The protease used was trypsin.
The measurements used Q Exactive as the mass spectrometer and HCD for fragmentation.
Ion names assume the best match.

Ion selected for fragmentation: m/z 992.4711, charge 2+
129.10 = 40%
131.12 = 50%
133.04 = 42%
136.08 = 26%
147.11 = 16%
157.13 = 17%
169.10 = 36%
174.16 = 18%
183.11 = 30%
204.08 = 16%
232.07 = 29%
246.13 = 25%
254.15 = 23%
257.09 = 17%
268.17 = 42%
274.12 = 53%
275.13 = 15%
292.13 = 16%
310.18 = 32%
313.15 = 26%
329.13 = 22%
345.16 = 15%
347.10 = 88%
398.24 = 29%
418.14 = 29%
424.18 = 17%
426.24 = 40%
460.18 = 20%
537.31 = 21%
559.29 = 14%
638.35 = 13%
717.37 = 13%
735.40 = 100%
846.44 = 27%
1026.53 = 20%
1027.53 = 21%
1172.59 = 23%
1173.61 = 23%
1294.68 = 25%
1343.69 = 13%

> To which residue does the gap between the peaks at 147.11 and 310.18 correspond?
They sit 163.07 apart, and that matches tyrosine (Y) (residue mass 163.06).

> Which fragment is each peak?
y1-H2O: 129.10
imm C(cam): 133.04
imm Y: 136.08
y1: 147.11
a2: 246.13
internal PAV: 268.17
b2: 274.12
y2: 310.18
internal PTGG: 313.15
internal AC[Carbamidomethyl]P: 329.13
b3: 345.16
internal C[Carbamidomethyl]AD: 347.10
internal C[Carbamidomethyl]ADA: 418.14
internal PTGGI: 426.24
b4: 460.18
y5: 537.31
internal PAVYQ: 559.29
y6: 638.35
y7: 735.40
y8-NH3: 846.44
y9: 1026.53
y9 M+1: 1027.53

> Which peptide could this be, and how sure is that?
LC[Carbamidomethyl]ADAC[Carbamidomethyl]PAVYQPTGGIYK
How sure: high
Other contenders: none found

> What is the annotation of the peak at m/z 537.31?
The ion at m/z 537.31 is y5, corresponding to the last 5 residues (GGIYK), charge 1+.

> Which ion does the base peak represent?
For m/z 735.40, the assignment is y7: the last 7 residues (PTGGIYK), charge 1+.

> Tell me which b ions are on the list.
b2, b3 and b4.

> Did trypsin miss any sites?
None.